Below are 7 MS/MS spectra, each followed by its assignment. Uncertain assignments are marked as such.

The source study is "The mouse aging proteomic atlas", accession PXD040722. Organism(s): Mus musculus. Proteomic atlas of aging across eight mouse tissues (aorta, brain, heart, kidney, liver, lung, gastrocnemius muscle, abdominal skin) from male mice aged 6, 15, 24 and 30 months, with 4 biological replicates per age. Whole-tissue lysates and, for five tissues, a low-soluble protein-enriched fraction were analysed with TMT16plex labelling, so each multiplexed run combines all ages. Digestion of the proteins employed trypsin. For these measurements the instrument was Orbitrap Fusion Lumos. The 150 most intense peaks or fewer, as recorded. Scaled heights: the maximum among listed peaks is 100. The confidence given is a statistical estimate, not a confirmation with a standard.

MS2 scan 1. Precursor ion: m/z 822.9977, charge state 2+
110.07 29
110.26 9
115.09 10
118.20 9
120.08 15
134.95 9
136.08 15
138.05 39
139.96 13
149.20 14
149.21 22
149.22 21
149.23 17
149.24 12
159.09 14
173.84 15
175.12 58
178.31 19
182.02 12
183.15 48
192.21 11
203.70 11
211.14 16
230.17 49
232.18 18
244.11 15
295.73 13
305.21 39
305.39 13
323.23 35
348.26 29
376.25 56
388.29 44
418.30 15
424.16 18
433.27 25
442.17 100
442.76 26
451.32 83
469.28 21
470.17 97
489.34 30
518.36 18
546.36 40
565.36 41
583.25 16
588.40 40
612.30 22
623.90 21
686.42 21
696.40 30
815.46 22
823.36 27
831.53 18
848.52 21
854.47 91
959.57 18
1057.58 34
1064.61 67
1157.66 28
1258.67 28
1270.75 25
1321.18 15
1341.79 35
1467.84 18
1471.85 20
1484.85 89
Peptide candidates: {"(tmtpro)-ALVLEELSPTLR": 0.80}
Fragment annotation: y1 = 175.12, cleaved tag = 305.21, a1 = 348.26, b1 = 376.25, y4-NH3 = 469.28, b2 = 489.34, b3 = 588.40, y6 = 686.42, y7 = 815.46, b6 = 959.57, y9 = 1057.58

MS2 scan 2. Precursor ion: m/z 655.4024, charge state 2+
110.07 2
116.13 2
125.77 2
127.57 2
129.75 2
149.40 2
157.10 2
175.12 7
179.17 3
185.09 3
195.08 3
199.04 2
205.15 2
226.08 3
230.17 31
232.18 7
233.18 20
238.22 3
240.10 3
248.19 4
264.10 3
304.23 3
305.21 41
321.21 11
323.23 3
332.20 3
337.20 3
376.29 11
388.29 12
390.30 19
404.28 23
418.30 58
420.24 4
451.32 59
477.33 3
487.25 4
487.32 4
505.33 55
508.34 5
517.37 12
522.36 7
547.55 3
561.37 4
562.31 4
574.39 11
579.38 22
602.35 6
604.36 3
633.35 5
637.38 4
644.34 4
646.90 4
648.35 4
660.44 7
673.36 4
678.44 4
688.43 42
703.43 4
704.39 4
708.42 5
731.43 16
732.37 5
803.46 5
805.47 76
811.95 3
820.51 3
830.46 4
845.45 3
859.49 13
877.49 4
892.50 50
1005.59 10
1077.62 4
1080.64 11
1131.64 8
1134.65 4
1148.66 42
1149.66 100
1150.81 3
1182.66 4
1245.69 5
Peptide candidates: no peptide assigned

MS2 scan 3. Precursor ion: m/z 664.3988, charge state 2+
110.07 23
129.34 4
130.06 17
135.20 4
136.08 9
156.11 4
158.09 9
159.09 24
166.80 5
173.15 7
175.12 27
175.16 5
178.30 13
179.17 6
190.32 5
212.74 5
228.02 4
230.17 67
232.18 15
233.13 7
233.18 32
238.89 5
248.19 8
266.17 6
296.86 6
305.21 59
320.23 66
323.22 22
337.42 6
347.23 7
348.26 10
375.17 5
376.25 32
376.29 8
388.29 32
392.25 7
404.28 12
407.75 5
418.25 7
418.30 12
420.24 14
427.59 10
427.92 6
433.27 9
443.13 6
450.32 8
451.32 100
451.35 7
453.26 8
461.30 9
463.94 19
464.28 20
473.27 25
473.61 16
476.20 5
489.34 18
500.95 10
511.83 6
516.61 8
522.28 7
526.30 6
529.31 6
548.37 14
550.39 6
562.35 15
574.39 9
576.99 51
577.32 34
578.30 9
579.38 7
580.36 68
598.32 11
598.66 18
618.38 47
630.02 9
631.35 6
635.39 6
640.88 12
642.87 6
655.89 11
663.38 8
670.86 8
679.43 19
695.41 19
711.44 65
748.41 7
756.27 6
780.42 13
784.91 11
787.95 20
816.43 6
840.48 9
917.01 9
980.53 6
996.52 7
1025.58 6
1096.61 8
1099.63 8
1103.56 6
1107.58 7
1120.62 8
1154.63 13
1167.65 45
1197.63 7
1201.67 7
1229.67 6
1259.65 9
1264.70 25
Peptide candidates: not identified

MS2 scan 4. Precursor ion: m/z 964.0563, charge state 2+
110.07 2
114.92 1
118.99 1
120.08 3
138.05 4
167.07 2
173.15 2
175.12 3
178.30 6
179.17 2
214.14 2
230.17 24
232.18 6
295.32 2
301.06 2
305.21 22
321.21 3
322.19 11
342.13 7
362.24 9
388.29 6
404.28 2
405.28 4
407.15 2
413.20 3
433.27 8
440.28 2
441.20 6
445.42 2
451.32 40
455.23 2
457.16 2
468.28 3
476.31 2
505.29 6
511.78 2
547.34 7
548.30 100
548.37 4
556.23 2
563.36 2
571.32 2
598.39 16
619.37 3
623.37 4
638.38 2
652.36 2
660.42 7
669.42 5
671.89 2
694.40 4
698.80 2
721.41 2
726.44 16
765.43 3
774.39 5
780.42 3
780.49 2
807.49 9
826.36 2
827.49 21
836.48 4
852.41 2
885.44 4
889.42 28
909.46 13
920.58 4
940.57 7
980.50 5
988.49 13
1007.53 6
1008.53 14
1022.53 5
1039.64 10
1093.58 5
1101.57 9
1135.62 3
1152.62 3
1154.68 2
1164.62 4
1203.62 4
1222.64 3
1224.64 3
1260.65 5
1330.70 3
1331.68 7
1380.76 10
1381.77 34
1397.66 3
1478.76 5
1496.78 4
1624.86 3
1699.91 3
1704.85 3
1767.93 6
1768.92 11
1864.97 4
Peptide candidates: {"(tmtpro)-EILFIPSENEK(tmtpro)": 0.55}
Fragment annotation: immonium F = 120.08, cleaved tag = 305.21, y1 = 451.32, b2 = 547.34, b3 = 660.42, y3 = 694.40, b4 = 807.49, b5 = 920.58, y6 = 1007.53, y9 = 1380.76

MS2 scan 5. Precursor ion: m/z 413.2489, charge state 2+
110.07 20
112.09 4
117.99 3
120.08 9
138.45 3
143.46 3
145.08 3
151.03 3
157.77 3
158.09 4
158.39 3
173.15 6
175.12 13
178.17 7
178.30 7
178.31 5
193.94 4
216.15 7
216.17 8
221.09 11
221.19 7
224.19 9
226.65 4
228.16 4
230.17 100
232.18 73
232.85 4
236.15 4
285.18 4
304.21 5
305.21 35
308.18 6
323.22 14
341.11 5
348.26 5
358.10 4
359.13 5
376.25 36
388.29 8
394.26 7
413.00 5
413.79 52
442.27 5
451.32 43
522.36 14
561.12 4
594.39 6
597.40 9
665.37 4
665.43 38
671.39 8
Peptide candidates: no confident match

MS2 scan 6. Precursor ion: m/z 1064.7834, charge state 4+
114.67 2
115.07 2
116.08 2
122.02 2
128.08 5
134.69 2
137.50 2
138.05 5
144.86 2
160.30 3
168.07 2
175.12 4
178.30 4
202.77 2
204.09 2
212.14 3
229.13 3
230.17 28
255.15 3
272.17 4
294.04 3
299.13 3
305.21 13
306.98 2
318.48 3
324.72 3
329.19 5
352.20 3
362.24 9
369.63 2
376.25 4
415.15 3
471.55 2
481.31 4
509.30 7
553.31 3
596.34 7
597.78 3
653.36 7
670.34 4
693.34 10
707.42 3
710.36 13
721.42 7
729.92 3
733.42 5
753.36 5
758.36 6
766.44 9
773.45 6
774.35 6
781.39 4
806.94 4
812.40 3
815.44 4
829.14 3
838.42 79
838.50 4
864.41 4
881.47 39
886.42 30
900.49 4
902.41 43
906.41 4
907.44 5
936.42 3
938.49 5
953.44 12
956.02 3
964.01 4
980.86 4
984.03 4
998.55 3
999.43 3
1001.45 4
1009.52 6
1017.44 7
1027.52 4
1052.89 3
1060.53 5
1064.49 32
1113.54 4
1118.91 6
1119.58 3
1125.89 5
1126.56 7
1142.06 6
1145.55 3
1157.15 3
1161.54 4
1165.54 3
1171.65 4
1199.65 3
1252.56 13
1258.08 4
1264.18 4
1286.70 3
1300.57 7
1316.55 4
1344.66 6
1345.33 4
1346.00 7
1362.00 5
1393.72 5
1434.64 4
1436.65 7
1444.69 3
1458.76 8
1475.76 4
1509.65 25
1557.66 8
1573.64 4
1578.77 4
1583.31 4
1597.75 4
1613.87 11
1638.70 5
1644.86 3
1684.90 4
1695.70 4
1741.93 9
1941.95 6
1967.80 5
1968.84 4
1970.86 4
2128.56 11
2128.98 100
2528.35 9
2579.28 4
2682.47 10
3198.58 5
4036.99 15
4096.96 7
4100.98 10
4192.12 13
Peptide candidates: unassigned

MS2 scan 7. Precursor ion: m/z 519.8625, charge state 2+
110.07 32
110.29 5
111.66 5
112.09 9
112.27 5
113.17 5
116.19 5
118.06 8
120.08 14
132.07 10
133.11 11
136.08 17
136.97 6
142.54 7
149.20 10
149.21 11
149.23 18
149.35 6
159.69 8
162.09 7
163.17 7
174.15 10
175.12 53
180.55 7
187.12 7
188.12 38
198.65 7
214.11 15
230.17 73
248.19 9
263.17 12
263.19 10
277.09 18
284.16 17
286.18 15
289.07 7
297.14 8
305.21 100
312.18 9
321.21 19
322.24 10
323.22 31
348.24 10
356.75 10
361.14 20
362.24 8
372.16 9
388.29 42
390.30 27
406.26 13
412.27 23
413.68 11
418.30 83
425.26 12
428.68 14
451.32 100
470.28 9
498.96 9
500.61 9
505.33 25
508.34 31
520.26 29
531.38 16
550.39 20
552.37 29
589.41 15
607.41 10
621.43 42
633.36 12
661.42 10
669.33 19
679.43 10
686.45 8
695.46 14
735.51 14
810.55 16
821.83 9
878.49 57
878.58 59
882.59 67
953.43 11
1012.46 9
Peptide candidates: no peptide assigned